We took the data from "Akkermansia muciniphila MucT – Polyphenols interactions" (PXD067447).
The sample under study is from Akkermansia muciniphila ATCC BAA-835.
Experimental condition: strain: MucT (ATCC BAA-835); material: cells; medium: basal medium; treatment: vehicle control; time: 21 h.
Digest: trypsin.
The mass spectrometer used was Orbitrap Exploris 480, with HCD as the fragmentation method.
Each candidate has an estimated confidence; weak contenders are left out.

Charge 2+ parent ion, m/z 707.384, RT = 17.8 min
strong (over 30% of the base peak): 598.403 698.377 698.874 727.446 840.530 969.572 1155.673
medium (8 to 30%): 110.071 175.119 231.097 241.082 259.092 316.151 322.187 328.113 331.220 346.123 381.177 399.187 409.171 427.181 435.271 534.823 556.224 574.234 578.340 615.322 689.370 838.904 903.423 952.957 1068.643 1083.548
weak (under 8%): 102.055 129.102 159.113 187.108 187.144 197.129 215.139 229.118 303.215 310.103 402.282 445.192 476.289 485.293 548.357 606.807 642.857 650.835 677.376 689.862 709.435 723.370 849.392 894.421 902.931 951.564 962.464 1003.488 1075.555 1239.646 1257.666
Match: EESVEIEPVVKR
Certainty: secure
Chemical formula: C61H104N16O22
Matched intensity: 71%
Cleavages seen: 10 of 11
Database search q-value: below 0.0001
Protein's organism: Akkermansia muciniphila
Measured neutral mass: 1412.753 Da
Peak labels:
- 102.055: a1
- 159.113: SV-CO internal
- 175.119: y1
- 187.108: SV internal
- 197.129: PV internal
- 229.118: VE internal
- 231.097: a2
- 241.082: b2-H2O
- 259.092: b2
- 303.215: y2
- 316.151: ESV internal
- 328.113: b3-H2O
- 346.123: b3
- 402.282: y3
- 427.181: b4-H2O
- 445.192: b4
- 476.289: y8-H2O++
- 485.293: y8++
- 534.823: y9++
- 556.224: b5-H2O
- 574.234: b5
- 578.340: y10++
- 598.403: y5
- 642.857: y11++
- 698.377: precursor-H2O++
- 698.874: precursor-NH3++
- 709.435: y6-H2O
- 727.446: y6
- 840.530: y7
- 951.564: y8-H2O
- 969.572: y8
- 1068.643: y9
- 1155.673: y10
- 1239.646: b11